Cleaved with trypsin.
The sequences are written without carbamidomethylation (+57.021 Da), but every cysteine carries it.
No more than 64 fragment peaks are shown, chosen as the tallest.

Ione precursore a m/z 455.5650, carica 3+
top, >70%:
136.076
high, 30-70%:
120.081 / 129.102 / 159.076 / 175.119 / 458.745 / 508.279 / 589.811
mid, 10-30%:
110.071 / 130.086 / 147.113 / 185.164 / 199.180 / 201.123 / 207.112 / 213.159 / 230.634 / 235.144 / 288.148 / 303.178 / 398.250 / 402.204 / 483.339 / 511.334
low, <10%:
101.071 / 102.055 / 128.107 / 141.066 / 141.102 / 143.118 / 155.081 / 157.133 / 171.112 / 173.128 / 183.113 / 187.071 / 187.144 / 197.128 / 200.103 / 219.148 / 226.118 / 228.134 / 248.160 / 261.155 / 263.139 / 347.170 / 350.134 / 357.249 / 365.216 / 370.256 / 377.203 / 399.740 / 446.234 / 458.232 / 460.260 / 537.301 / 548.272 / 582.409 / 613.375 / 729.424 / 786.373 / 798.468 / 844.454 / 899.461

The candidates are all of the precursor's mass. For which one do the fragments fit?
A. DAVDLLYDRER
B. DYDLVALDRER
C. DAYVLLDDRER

C; DAYVLLDDRER. A count of matched b and y ions gives 6 for A, 4 for B and 10 for C.

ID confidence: 0.99
Peak annotations: 102.055: Imm-E, 136.076: Imm-Y, 159.076: a2, 175.119: y1, 187.071: b2, 230.634: y3(2+), 288.148: y4(2+), 350.134: b3, 402.204: y6(2+), 458.745: y7(2+), 460.260: y3, 508.279: y8(2+), 589.811: y9(2+), 786.373: y6-17, 899.461: y7-17